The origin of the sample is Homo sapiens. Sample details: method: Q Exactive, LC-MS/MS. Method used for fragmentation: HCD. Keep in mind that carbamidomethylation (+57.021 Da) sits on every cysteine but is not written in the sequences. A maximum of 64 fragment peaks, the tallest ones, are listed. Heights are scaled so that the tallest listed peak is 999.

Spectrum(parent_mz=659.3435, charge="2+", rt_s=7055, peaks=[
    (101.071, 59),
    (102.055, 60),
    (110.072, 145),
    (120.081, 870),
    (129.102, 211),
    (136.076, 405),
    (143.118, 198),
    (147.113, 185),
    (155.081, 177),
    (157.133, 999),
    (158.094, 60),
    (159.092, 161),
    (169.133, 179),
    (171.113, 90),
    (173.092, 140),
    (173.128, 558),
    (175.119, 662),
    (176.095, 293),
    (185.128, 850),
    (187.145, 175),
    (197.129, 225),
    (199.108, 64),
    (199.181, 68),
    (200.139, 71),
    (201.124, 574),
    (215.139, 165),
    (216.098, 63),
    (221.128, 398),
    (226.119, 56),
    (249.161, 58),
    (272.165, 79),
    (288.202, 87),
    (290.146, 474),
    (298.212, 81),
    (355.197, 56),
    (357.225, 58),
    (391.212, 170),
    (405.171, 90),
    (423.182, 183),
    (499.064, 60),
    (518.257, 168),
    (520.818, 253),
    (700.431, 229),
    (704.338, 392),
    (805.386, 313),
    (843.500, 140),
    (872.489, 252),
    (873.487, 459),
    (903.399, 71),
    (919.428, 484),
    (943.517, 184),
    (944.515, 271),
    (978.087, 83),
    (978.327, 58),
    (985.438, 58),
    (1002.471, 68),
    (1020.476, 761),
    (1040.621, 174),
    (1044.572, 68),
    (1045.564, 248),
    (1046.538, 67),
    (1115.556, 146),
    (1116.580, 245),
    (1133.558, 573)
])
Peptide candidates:
1) AILTNTWLDDR, probability 99%
Mods: none
Calculated monoisotopic mass: 1316.6725 Da
Precursor mass error: -0.0 ppm
Backbone bonds with an ion: 9 of 10
Protein: Bifunctional epoxide hydrolase 2 (EPHX2, P34913)
Residues: 120-130
Neutral mass: 1316.672 Da
Order not fixed by the main ion series: A1-I2
Identified fragments: a2+ (157.133), y1-NH3+ (158.094), Imm-W (159.092), y1+ (175.119), b2+ (185.128), internal LT-CO (187.145), internal LT-H2O (197.129), internal LT (215.139), internal TN (216.098), y2+ (290.146), b3+ (298.212), y3+ (405.171), y4+ (518.257), y5+ (704.338), y6+ (805.386), y7+ (919.428), y8-H2O+ (1002.471), y8+ (1020.476), y9-H2O+ (1115.556), y9+ (1133.558)